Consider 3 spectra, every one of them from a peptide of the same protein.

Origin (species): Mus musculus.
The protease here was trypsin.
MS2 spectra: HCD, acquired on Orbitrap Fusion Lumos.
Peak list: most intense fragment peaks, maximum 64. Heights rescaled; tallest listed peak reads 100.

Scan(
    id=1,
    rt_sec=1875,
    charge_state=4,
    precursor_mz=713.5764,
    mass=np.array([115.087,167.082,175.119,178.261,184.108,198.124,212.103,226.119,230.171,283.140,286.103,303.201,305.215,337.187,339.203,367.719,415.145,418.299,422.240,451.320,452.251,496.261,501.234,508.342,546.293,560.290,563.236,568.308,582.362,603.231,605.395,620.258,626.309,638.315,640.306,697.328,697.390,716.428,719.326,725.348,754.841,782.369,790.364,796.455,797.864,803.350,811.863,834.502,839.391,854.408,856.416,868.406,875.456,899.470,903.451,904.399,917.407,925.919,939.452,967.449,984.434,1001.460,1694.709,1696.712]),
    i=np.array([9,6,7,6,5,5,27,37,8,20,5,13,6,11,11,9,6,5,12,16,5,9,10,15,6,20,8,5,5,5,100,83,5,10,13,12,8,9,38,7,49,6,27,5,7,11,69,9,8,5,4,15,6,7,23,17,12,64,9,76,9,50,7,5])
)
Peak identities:
- y1, 175.119
- y4, 563.236
- y5, 620.258
- y6, 719.326
- y7, 790.364
- y8, 904.399
- y9, 1001.460
- y9++, 501.234
- b1, 418.299
- b3++, 367.719
- b5++, 496.261
- b6++, 560.290
- b7++, 640.306
- b8++, 697.328
- b9++, 754.841
- b10++, 811.863
- b11++, 868.406
- b12++, 925.919
- y5-NH3, 603.231
- y9-NH3, 984.434
- b10-NH3++, 803.350
- b12-NH3++, 917.407
- internal PN-CO, 184.108
- internal PN, 212.103
- internal PNA, 283.140
- whole tag, 305.215
Possible sequences:
#1 [TMTpro]-LC[Carbamidomethyl]RPC[Carbamidomethyl]QC[Carbamidomethyl]NDNIDPNAVGNC[Carbamidomethyl]NR | 99%
Probably mixed in: [TMTpro]-M[Oxidation]ADSGGQPQLTQPGK[TMTpro] (3+), giving y1 451.320, y2 508.342, y3 605.395, b3 638.315, b4 725.348, b5 782.369, y5 834.502, b6 839.391, b7 967.449

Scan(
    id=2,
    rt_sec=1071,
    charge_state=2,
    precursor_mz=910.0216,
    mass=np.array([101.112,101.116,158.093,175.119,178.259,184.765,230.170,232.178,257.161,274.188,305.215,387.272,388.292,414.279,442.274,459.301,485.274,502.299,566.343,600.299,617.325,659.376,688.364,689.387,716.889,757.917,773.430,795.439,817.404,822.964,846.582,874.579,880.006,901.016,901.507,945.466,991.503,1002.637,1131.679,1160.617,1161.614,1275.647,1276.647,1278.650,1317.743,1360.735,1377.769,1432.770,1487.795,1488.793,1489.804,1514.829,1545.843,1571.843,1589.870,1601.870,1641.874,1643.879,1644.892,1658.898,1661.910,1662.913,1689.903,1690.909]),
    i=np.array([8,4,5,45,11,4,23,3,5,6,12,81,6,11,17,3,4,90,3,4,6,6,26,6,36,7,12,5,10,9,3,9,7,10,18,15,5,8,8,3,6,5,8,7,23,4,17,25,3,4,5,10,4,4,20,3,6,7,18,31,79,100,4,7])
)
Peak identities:
- y1, 175.119
- y2, 274.188
- y3, 387.272
- y4, 502.299
- y5, 617.325
- y6, 688.364
- y7, 817.404
- y8, 945.466
- y9, 1377.769
- y9++, 689.387
- b1, 442.274
- b2, 874.579
- b3, 1002.637
- b4, 1131.679
- b6, 1317.743
- b6++, 659.376
- b7, 1432.770
- b7++, 716.889
- b8, 1545.843
- b8++, 773.430
- b9++, 822.964
- y1-NH3, 158.093
- y2-NH3, 257.161
- y4-NH3, 485.274
- y5-NH3, 600.299
- y9-NH3, 1360.735
- a1, 414.279
- a2, 846.582
- precursor-H2O++, 901.016
- precursor-NH3++, 901.507
- whole tag, 305.215
Possible sequences:
#1 [TMTpro]-HK[TMTpro]QEADDIVR | 99%

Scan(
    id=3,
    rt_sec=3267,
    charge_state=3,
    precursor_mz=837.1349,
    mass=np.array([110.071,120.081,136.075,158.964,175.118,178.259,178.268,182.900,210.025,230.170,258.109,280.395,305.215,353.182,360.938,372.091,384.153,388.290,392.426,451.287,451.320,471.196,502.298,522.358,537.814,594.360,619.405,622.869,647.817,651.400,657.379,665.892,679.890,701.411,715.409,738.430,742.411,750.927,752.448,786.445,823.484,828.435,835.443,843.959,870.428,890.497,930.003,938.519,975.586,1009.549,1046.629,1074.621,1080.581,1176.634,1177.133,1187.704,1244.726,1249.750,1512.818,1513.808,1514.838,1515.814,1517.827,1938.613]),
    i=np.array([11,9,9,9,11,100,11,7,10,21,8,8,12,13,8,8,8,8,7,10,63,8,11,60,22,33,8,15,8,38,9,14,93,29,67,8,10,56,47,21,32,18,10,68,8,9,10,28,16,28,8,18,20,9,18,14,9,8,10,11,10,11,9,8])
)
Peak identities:
- y1, 451.320
- y2, 522.358
- y3, 651.400
- y4, 752.448
- y5, 823.484
- y6, 938.519
- y7, 1009.549
- y8, 1080.581
- b5, 890.497
- b6++, 502.298
- b7, 1074.621
- b7++, 537.814
- b8, 1187.704
- b8++, 594.360
- b9, 1244.726
- b9++, 622.869
- b10++, 679.890
- b11++, 715.409
- b12++, 750.927
- b13++, 786.445
- b14++, 843.959
- b16++, 930.003
- b12-NH3++, 742.411
- b14-NH3++, 835.443
- a7, 1046.629
- internal AAD, 258.109
- whole tag, 305.215
Possible sequences:
#1 [TMTpro]-TREAQLALGNAAADATEAK[TMTpro] | 99%

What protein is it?
Laminin subunit gamma-1 (Lamc1, P02468).